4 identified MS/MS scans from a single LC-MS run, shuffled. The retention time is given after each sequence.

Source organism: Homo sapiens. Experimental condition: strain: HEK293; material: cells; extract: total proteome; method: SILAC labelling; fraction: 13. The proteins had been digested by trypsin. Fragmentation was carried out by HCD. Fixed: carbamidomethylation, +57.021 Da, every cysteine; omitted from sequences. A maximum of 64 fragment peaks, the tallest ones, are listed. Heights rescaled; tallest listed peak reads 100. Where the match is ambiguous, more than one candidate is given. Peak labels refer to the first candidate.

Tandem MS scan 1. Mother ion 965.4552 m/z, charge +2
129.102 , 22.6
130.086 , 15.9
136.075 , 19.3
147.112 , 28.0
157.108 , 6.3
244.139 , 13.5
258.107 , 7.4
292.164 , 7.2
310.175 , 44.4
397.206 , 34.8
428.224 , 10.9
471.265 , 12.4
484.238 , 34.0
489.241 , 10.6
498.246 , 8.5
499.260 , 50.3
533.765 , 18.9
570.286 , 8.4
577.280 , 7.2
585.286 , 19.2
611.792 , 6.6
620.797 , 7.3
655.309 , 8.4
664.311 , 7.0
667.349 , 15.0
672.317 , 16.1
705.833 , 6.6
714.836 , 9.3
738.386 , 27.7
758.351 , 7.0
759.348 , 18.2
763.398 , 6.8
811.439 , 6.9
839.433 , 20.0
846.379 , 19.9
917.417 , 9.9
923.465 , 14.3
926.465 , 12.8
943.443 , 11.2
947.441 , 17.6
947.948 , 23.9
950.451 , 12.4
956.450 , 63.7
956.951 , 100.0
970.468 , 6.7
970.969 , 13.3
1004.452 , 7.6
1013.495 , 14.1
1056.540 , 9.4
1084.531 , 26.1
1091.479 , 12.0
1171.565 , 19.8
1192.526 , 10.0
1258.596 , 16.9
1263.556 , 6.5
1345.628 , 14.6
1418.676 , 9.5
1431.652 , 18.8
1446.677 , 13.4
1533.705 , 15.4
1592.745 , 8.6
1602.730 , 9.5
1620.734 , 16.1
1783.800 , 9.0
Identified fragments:
956.951  prec-NH3^2
956.450  prec-H2O^2
499.260  b5
310.175  y2
397.206  y3
484.238  y4
147.112  y1
738.386  b8
1084.531  b12
129.102  y1-H2O
839.433  b9
846.379  y8
1171.565  b13
136.075  Y immonium
585.286  y5
533.765  b12-H2O^2
1431.652  y15
759.348  y7
1258.596  b14
1620.734  b18
672.317  y6
130.086  y1-NH3
1533.705  b17
667.349  b7
1345.628  b15
1013.495  b11
244.139  b2
1446.677  b16
926.465  b10
471.265  a5
1091.479  y11
428.224  b4
1192.526  y12
917.417  y9
1418.676  a16
1602.730  b18-H2O
1056.540  a12
714.836  b16-H2O^2
1783.800  b19
1592.745  a18
498.246  b11-H2O^2
1004.452  y10
620.797  b14-H2O^2
577.280  b13-H2O^2
292.164  y2-H2O
664.311  b15-H2O^2
758.351  b17-H2O^2
811.439  a9
1263.556  y13
Candidate peptides:
#1 RSPSAPAATSSASSSTSSYK (0.99)
RT: 13.8 min

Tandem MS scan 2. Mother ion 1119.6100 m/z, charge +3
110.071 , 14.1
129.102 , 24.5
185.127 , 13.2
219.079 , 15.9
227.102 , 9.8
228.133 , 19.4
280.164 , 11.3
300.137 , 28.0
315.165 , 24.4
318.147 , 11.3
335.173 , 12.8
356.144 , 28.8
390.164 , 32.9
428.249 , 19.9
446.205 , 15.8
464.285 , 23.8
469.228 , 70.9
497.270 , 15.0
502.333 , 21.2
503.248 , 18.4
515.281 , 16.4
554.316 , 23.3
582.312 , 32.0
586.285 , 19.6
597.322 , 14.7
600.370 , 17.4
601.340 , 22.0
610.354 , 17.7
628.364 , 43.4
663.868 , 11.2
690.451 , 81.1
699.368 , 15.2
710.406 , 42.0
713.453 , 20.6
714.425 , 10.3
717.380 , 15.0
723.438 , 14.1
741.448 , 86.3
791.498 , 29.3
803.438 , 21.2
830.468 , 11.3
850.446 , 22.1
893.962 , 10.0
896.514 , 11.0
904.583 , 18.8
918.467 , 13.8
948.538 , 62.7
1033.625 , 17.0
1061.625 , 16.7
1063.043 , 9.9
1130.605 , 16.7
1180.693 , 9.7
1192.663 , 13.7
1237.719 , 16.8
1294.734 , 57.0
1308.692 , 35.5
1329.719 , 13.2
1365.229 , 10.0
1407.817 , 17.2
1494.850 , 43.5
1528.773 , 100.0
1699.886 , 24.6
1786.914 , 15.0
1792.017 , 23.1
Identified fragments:
741.448  b7
948.538  y8
628.364  b6
1308.692  y22^2
390.164  internal PYE
1699.886  y14
129.102  y1-H2O
315.165  b3
464.285  y4
850.446  y14^2
601.340  y5
713.453  a7
428.249  b4
503.248  internal IPYE
610.354  b6-H2O
600.370  a6
1061.625  y9
1130.605  b10
515.281  b5
497.270  b5-H2O
717.380  internal PYEITL
1786.914  y15
110.071  H immonium
723.438  b7-H2O
1192.663  y10
1329.719  y11
663.868  b12-H2O^2
714.425  y6
893.962  y15^2
1365.229  y23^2
Candidate peptides:
#1 KGELSIIPYEITLLSPCLHMLPHLHFGLK (0.99)
RT: 64.1 min

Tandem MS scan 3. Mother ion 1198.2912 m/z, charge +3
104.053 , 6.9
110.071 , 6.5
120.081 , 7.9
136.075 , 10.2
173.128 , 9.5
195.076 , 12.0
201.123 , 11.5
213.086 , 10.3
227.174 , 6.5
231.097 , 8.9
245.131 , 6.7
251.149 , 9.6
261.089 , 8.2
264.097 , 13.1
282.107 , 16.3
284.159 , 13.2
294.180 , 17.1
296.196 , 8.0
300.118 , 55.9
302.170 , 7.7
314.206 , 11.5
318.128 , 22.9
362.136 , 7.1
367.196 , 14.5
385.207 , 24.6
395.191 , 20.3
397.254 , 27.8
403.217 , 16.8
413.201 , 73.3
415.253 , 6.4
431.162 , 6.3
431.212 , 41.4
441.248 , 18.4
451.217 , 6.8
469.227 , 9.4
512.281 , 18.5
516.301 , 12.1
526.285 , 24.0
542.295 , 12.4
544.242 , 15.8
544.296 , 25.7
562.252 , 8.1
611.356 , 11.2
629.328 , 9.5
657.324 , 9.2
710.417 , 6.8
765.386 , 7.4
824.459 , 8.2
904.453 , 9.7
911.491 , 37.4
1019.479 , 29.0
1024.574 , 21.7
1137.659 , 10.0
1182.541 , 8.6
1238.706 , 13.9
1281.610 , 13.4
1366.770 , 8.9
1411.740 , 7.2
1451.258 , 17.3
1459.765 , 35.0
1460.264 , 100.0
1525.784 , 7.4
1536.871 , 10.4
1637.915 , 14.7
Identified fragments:
1460.264  y26^2 iso1
413.201  b4-H2O
300.118  b3-H2O
431.212  b4
911.491  y8
1459.765  y26^2
397.254  y3
544.296  b5
526.285  b5-H2O
318.128  b3
1024.574  y9
512.281  y4
441.248  internal PPVF
1451.258  y26-NH3^2
294.180  internal PPV
403.217  a4
1637.915  y15
1238.706  y11
284.159  internal TSI-H2O
542.295  internal PPVFT
516.301  a5
314.206  internal SII
201.123  internal SI
1536.871  y14
213.086  b2-H2O
136.075  Y immonium
1137.659  y10
251.149  internal HI
173.128  internal SI-CO
629.328  internal PPVFTS
657.324  b6-H2O
1366.770  y12
231.097  b2
824.459  y7
296.196  internal SII-H2O
120.081  F immonium
302.170  internal TSI
104.053  M immonium
710.417  y6
245.131  internal IM
110.071  H immonium
227.174  internal II
415.253  internal TSII
Candidate peptides:
#1 ETSIIMPPVFTSFQDYVTGLQTLISNVVDHIK (0.99)
RT: 65.7 min

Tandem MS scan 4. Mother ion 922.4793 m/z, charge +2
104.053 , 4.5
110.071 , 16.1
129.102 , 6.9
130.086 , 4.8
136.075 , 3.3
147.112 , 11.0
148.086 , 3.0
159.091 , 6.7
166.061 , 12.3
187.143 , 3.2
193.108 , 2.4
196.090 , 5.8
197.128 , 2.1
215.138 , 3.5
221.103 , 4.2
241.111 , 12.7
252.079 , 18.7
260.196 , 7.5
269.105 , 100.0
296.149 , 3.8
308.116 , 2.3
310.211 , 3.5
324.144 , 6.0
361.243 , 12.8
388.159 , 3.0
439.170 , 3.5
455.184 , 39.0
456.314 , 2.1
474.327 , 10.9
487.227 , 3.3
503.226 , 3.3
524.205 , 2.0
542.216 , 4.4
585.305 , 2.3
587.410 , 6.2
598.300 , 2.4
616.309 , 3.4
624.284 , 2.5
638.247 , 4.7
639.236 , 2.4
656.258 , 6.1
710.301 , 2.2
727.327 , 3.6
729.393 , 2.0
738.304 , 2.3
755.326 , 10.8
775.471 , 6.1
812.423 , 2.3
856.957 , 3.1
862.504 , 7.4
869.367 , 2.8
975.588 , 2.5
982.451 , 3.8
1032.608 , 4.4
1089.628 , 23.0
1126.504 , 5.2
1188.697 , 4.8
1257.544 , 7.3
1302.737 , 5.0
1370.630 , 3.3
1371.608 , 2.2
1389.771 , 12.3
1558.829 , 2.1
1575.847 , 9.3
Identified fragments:
269.105  b2
455.184  b3
1089.628  y11
110.071  H immonium
361.243  y3
241.111  a2
1389.771  y14
147.112  y1
474.327  y4
755.326  b6
1575.847  y15
260.196  y2
862.504  y8
1257.544  b12
129.102  y1-H2O
159.091  W immonium
587.410  y5
775.471  y7
656.258  b5
324.144  internal HW
1126.504  b11
1302.737  y13
1188.697  y12
130.086  y1-NH3
638.247  b5-H2O
104.053  M immonium
1032.608  y10
542.216  b4
296.149  internal HW-CO
982.451  b9
727.327  a6
215.138  internal LT
487.227  internal WSNV
1370.630  b13
187.143  internal LT-CO
856.957  y16^2
388.159  internal WSN
869.367  b8
975.588  y9
639.236  b5-NH3
738.304  b6-NH3
456.314  y4-H2O
197.128  internal LT-H2O
1558.829  y15-NH3
524.205  b4-H2O
Candidate peptides:
#1 MHWSNVGGLSGMILTLK (0.99)
RT: 62.1 min